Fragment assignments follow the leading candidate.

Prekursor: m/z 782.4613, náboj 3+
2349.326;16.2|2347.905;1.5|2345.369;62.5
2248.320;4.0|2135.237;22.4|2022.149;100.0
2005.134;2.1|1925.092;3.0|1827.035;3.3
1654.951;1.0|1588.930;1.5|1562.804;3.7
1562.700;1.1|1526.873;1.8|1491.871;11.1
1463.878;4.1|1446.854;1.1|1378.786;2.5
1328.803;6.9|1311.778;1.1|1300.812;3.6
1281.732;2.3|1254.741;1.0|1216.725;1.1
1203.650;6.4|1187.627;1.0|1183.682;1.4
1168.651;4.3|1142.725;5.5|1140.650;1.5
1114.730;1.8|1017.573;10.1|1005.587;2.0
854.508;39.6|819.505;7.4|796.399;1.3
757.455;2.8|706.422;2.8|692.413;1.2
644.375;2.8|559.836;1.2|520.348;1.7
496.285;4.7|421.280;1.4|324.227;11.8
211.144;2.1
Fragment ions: 644.38 = y_5, 757.46 = y_6, 854.51 = y_7, 1017.57 = y_8, 1203.65 = y_9, 1526.87 = y_12, 1654.95 = y_13, 1925.09 = y_16, 2022.15 = y_17, 2135.24 = y_18, 2248.32 = y_19, 211.14 = b_2, 324.23 = b_3, 421.28 = b_4, 520.35 = b_5, 819.51 = b_8, 1142.73 = b_11, 1328.80 = b_12, 1491.87 = b_13, 1588.93 = b_14, 2005.13 = y_17-NH3, 1311.78 = b_12-NH3, 1114.73 = a_11, 1300.81 = a_12, 1463.88 = a_13, 2345.37 = parent, 496.29 = internal PVGNK
Best hit: PLLPVGNKPLIWYPLNLLER
Reliability: very strong, 99%
Molecular formula: C114H181N27O26
Monoisotopic mass: 2344.3671 Da
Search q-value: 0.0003
From protein: Translation initiation factor eIF2B subunit gamma (Eif2b3, B1AUN2)
Location: 26-45
Organism: Mus musculus
Observed mass: 2344.362 Da

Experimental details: The material is from Mus musculus. Experimental condition: treatment: proximity-dependent biotinylation of Lima1 interactors; extract: anti-biotin antibody enrichment of biotinylated peptides. Proteins were digested with trypsin. Acquisition was done on timsTOF Pro. Charge deconvolution was applied to those fragments whose charge was readable.